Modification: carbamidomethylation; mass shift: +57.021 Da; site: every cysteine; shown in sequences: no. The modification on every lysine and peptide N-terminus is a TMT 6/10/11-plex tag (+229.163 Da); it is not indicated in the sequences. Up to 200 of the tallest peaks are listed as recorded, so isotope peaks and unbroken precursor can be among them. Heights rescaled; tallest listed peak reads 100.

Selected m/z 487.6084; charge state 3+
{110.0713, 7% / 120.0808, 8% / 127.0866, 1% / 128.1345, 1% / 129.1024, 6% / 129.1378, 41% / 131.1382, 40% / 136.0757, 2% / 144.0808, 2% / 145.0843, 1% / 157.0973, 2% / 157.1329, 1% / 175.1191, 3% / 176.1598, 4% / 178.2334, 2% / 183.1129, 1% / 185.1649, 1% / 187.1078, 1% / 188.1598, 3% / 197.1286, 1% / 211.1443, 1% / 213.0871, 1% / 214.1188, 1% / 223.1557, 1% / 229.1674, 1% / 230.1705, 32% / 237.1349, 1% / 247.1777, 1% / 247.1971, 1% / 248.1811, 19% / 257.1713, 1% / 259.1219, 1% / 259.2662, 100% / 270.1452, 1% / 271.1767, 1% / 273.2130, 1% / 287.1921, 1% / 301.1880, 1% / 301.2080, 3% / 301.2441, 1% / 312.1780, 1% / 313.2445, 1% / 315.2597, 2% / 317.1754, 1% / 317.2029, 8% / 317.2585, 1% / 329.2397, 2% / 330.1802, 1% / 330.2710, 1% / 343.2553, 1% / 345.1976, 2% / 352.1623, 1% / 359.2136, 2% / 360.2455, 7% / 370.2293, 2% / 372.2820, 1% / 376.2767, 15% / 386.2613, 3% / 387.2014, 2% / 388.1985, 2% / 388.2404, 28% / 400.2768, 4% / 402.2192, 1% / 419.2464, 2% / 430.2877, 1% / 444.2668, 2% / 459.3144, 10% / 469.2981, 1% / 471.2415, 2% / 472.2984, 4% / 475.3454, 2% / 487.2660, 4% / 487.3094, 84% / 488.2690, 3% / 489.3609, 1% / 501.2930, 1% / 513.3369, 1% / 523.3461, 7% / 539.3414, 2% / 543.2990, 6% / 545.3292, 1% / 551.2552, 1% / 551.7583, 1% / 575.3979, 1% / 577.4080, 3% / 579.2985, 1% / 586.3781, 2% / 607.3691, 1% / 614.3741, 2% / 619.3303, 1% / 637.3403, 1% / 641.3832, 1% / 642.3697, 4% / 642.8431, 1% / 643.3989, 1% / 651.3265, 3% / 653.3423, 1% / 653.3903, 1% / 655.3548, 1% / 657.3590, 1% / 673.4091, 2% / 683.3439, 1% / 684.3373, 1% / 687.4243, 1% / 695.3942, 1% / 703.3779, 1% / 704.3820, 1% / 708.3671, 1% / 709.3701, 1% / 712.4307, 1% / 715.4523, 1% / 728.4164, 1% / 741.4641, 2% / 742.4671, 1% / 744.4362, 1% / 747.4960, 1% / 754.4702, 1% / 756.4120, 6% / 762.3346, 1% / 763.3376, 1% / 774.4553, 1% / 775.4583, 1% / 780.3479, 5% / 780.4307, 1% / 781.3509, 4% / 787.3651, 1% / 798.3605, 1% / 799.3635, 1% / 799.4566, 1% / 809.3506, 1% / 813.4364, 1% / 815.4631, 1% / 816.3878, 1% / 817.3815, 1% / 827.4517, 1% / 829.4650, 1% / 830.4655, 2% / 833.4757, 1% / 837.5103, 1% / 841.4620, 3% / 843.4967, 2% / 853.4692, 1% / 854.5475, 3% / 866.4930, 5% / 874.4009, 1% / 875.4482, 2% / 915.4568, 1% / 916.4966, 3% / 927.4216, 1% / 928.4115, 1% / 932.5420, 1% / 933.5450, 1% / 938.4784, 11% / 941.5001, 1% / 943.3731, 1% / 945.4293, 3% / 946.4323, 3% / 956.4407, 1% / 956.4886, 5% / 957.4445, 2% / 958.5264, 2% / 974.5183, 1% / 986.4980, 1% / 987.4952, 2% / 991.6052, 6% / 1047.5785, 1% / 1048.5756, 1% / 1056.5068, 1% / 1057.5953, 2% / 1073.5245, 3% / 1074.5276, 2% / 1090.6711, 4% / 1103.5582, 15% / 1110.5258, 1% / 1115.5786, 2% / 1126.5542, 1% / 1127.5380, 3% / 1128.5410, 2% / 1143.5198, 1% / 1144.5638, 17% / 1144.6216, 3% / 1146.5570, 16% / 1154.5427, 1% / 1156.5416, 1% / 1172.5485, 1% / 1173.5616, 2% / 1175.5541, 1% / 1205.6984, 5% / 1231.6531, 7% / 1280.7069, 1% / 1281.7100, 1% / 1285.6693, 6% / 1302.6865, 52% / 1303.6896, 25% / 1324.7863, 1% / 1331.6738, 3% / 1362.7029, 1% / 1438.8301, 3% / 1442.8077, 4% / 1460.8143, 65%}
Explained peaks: 376.2767 y1 +K; 523.3461 y2 +F; 875.4482 y6; 974.5183 y7 +V; 1144.6216 y9 +AV; 317.2029 b1 +S; 388.2404 b2 +A; 586.3781 b4 +VV; 673.4091 b5 +S; 938.4784 b8 +AGD(+21.98); 370.2293 b2-H2O; 469.2981 b3-H2O; 360.2455 a2; 459.3144 a3; 1460.8143 parent; 120.0808 imm F; 230.1705 cleaved tag; 128.1345 reporter ion; 129.1378 reporter ion; 131.1382 reporter ion
Leading candidate: SAVVSAGDFK plus a sodium ion in place of a proton (+21.982 Da), site not determined (high, 90%)
Measured neutral mass: 1459.803 Da

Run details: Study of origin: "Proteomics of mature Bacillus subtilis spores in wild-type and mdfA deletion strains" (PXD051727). The sample analysed here came from Bacillus subtilis PY79. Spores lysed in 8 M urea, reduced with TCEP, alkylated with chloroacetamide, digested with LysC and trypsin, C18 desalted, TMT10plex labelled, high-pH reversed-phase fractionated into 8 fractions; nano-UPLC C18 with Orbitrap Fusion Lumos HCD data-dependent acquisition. The sample: strain: PY79; material: mature spores; extract: high pH reversed-phase peptide fraction; fraction: 5. The proteins underwent trypsin digestion.